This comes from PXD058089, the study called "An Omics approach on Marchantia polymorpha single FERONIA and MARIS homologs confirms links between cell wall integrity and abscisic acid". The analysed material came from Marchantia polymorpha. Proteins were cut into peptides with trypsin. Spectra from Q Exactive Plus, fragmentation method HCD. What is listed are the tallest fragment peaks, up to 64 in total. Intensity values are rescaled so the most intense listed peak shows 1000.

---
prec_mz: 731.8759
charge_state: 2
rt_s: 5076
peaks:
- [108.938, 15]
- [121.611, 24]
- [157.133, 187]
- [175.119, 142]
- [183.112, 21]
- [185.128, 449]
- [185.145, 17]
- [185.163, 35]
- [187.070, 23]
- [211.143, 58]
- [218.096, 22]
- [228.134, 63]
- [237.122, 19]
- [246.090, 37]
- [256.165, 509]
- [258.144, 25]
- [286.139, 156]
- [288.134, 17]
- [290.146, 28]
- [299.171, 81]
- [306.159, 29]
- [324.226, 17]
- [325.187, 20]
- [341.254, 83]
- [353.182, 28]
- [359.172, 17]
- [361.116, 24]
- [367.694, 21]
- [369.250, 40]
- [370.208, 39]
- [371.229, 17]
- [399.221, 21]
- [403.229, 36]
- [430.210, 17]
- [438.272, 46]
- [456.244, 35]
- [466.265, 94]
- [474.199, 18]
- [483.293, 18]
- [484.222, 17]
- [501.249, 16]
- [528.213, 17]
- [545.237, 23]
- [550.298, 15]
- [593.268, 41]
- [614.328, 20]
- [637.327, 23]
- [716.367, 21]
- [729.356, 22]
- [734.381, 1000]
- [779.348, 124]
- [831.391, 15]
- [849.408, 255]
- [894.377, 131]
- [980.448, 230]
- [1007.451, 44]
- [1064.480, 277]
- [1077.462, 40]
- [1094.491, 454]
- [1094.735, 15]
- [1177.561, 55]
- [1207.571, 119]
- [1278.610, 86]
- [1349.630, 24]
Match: LAALNMDPSFLDR
Assignment confidence: highly likely, 90%
Close rivals: none close
Modifications: none
Formula: C64H103N17O20S
Theoretical neutral mass: 1461.7286 Da
Precursor mass error: +5.9 ppm
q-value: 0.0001
Protein: ABC transporter domain-containing protein (AXG93_638s1440, A0A176W6Z8)
Position in protein: 238-250
Protein's organism: Marchantia polymorpha
Observed mass: 1461.737 Da
Residues whose order the peaks leave open: L1-A2
Fragment matches: y6 at 734.381; b3 at 256.165; y9 at 1094.491; b2 at 185.128; y7 at 849.408; y8 at 980.448; a2 at 157.133; y1 at 175.119; y10 at 1207.571; b5-NH3 at 466.265; y11 at 1278.610; a4 at 341.254; int(ALN) at 299.171; int(LN) at 228.134; y9-NH3 at 1077.462; b4 at 369.250; int(AALN) at 370.208; int(NM) at 246.090; y3 at 403.229; y2 at 290.146; int(NMD) at 361.116; y5 at 637.327; b7 at 729.356; int(NM-CO) at 218.096; y6-H2O at 716.367; y6 2+ at 367.694; b6 at 614.328; b5 at 483.293; int(LNMD) at 474.199; int(LNM) at 359.172; int(ALNM) at 430.210; y4 at 550.298; y7-H2O at 831.391
Likely co-fragmented peptide: ADVIGLDWGTEMR, 2+, precursor 731.85. Ions: b2 at 187.070; b3 at 286.139; y2 at 306.159; b4 at 399.221; b5 at 456.244; y5 at 593.268; y6 at 779.348; y7 at 894.377; y9 at 1064.480; y10 at 1177.561